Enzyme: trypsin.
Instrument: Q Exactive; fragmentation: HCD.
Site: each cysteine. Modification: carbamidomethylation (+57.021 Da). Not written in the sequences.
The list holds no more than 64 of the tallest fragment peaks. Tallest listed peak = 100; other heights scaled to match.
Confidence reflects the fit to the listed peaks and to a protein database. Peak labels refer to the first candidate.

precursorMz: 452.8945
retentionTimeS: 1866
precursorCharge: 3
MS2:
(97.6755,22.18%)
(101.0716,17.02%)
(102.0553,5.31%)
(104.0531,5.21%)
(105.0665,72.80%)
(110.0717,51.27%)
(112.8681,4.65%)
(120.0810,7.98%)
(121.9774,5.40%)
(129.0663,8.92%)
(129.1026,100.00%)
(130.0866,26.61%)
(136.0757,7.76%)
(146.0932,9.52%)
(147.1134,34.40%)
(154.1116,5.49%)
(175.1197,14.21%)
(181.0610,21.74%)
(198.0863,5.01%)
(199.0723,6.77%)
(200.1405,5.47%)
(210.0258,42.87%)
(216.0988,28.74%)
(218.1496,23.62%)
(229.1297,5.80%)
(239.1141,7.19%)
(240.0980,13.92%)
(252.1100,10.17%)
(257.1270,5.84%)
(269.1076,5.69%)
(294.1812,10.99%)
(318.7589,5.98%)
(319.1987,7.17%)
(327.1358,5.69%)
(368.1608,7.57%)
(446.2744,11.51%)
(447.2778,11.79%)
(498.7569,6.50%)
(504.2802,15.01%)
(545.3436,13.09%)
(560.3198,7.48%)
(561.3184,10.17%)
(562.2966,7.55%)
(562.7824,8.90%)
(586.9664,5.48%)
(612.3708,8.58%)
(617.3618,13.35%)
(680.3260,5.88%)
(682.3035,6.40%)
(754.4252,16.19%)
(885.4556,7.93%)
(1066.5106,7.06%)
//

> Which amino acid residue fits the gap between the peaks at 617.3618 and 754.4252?
The match is histidine (H): gap 137.0634, residue mass 137.0589.

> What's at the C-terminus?
Lysine, i.e. K.

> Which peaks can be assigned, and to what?
147.11 -> y1; 218.15 -> y2; 319.20 -> y3; 504.28 -> y5; 617.36 -> y6; 754.43 -> y7; 885.46 -> y8; 216.10 -> b2; 129.10 -> y1-18; 130.09 -> y1-17; 200.14 -> y2-18; 498.76 -> y9-17^2; 562.30 -> y10-18^2; 562.78 -> y10-17^2; 198.09 -> b2-18; 199.07 -> b2-17; 327.14 -> b3-17; 101.07 -> immonium Q; 104.05 -> immonium M; 110.07 -> immonium H

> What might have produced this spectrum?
{"SQQQMHLNATAK": "99%"}

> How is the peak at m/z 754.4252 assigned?
m/z 754.4252 represents y7, namely the last 7 residues (HLNATAK), charge 1+.

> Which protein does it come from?
EngB-type G domain-containing protein (LtaPh_2206751, A0A640KFP8, Leishmania tarentolae), residues 1108 to 1119 (shared; other genes: 1).